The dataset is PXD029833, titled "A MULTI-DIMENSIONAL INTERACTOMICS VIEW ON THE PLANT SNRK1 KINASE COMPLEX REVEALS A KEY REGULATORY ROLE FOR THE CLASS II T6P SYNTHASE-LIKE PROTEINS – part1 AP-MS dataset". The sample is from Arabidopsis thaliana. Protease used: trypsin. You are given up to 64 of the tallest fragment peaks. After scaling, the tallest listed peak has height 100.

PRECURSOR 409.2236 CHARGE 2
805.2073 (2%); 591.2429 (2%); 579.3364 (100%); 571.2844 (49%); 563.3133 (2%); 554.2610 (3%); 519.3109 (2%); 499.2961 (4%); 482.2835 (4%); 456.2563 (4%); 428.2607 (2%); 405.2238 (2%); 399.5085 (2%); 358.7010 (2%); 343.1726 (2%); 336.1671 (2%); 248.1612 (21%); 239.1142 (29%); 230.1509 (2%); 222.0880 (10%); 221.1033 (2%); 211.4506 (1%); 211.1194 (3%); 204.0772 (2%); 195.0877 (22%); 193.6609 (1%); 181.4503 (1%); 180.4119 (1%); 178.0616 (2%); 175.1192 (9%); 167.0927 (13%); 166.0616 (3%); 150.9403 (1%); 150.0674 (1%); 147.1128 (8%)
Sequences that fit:
- THPGIHR [0.95]
Mods: none; Calculated monoisotopic mass: 816.4355 Da; Explained intensity: 48%; Neutral mass: 816.433 Da; Order not shown by the fragments: G4-H6
Labelled peaks: {"175.1192": "y1", "211.1194": "a2", "221.1033": "b2-H2O", "239.1142": "b2", "336.1671": "b3", "358.7010": "y6²⁺", "405.2238": "int HPGI", "482.2835": "y4", "579.3364": "y5"}